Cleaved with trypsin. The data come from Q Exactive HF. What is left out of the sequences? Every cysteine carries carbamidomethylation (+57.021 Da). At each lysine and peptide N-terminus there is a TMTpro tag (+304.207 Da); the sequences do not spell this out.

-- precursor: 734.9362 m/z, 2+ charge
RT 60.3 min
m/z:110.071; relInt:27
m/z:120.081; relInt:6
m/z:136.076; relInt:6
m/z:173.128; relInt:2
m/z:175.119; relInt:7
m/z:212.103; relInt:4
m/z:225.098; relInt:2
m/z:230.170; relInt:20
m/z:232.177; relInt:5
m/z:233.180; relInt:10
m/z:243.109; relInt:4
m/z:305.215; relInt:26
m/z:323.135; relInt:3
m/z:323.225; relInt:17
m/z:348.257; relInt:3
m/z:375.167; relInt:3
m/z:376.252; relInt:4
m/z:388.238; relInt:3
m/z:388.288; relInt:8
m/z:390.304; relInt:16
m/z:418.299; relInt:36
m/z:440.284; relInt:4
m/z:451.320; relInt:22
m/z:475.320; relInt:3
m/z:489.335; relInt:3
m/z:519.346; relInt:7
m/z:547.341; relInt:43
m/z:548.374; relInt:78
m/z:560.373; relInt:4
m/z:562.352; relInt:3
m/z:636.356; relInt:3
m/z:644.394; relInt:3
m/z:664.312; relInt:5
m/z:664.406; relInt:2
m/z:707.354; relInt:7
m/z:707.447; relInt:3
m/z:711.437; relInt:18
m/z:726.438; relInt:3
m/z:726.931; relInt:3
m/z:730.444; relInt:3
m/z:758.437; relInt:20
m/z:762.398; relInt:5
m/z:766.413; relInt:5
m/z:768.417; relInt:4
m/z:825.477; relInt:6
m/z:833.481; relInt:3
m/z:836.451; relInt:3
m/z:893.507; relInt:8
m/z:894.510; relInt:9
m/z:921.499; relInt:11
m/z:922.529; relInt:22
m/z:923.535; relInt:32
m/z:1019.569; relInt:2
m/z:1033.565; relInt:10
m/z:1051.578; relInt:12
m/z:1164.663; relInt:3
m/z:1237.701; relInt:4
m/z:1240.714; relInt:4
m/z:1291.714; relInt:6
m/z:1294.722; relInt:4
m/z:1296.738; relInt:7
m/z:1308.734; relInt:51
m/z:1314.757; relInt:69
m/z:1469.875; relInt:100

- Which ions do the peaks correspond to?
  451.320 (y1), 548.374 (y2), 711.437 (y3), 825.477 (y4), 922.529 (y5), 1051.578 (y6), 418.299 (b1), 547.341 (b2), 644.394 (b3), 758.437 (b4), 921.499 (b5), 1033.565 (y6-H2O), 390.304 (a1), 519.346 (a2), 730.444 (a4), 893.507 (a5), 375.167 (PNY internal), 136.076 (immonium Y), 305.215 (cleaved tag)

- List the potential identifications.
  - IEPNYPK (firm)

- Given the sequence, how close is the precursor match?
  Theoretical m/z 734.9364; mass error -0.3 ppm.